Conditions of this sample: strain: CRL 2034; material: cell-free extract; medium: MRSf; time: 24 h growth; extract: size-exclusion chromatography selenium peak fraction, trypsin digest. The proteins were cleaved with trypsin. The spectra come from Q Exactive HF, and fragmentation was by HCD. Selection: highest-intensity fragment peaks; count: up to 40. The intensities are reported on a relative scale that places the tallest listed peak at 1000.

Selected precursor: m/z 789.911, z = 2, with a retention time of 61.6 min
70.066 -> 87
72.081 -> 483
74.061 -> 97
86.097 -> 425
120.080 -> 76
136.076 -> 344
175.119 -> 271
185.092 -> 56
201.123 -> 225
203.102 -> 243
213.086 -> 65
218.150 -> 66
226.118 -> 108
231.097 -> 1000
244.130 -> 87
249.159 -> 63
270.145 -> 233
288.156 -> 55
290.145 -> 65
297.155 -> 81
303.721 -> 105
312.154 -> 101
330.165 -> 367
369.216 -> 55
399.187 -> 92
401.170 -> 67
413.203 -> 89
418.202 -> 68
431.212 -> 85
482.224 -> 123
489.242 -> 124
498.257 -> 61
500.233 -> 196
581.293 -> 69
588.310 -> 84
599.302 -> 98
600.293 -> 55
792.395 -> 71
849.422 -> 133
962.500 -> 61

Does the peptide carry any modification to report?
Modifications to report: none.

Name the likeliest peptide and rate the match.
1. TEVTSVLGGFVAQDR (confidence 0.99)

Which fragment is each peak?
b2: 231.097
immonium V: 72.081
immonium L/I: 86.097
b3: 330.165
y1: 175.119
a2: 203.102
internal VTS-H2O: 270.145
internal VT: 201.123
b5-H2O: 500.233
y8: 849.422
y4: 489.242
b3-H2O: 312.154
b6-H2O: 599.302
a1: 74.061
b4-H2O: 413.203
b4: 431.212
y5: 588.310
immonium F: 120.080
y7: 792.395
y3: 418.202
y2: 290.145
b2-H2O: 213.086
y9: 962.500
internal VTS: 288.156